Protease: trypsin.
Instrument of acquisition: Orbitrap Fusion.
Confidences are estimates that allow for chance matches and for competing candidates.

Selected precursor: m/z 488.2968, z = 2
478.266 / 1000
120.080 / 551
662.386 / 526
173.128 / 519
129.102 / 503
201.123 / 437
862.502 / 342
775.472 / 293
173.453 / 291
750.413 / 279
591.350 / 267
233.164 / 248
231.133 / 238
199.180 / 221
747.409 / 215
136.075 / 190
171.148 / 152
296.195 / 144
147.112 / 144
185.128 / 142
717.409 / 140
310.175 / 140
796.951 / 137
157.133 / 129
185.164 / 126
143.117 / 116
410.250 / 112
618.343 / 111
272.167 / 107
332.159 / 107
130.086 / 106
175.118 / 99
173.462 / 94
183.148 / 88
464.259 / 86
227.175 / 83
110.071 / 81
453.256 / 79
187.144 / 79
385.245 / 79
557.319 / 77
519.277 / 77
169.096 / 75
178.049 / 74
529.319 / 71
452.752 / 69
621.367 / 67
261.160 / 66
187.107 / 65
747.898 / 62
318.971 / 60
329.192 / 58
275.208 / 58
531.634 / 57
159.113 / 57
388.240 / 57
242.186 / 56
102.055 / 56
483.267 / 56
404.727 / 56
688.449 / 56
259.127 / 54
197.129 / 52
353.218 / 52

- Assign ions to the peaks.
  129.102 = y1-H2O, 130.086 = y1-NH3, 136.075 = immonium Y, 147.112 = y1, 157.133 = IA-CO internal, 169.096 = PA internal, 173.128 = a2, 185.128 = IA internal, 201.123 = b2, 296.195 = b3-H2O, 310.175 = y2, 332.159 = PAY internal, 353.218 = AIPA internal, 385.245 = b4, 388.240 = y7++, 478.266 = y4, 591.350 = y5, 662.386 = y6, 775.472 = y7, 862.502 = y8

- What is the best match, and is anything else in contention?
  LSIAIPAYK
Estimated probability: 0.99

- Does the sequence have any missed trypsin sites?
  Missed cleavages: none.

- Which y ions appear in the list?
  y1, y2, y4, y5, y6, y7 and y8.

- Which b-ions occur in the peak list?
  b2 and b4.

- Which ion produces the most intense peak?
  mz=478.266; ion=y4; description=the last 4 residues (PAYK), charge 1+